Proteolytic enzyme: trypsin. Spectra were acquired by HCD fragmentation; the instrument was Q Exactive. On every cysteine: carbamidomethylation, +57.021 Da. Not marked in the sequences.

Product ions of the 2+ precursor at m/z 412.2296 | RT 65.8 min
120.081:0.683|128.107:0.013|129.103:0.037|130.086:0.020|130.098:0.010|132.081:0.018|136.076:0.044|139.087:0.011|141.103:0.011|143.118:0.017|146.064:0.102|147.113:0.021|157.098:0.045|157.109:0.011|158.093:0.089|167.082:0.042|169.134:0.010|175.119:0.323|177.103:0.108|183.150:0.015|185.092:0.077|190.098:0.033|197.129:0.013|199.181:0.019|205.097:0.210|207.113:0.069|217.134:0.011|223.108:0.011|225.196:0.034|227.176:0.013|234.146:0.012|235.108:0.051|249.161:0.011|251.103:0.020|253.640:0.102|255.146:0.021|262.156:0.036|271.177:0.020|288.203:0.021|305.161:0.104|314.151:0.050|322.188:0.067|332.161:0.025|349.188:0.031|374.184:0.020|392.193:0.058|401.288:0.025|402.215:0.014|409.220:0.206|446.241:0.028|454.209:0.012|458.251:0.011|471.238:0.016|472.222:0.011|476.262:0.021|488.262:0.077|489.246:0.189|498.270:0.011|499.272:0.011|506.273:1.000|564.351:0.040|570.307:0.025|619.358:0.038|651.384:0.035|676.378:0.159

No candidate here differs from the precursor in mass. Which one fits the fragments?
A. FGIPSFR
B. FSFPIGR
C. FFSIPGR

Answer: A

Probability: 90%
Annotated peaks: 175.119 (y1) | 322.188 (y2) | 409.220 (y3) | 506.273 (y4) | 253.640 (y4^2) | 619.358 (y5) | 676.378 (y6) | 205.097 (b2) | 157.109 (y1-H2O) | 158.093 (y1-NH3) | 305.161 (y2-NH3) | 392.193 (y3-NH3) | 488.262 (y4-H2O) | 489.246 (y4-NH3) | 177.103 (a2) | 157.098 (internal PS-CO) | 167.082 (internal PS-H2O) | 185.092 (internal PS) | 207.113 (internal SF-CO) | 235.108 (internal SF) | 314.151 (internal PSF-H2O) | 332.161 (internal PSF) | 120.081 (immonium F)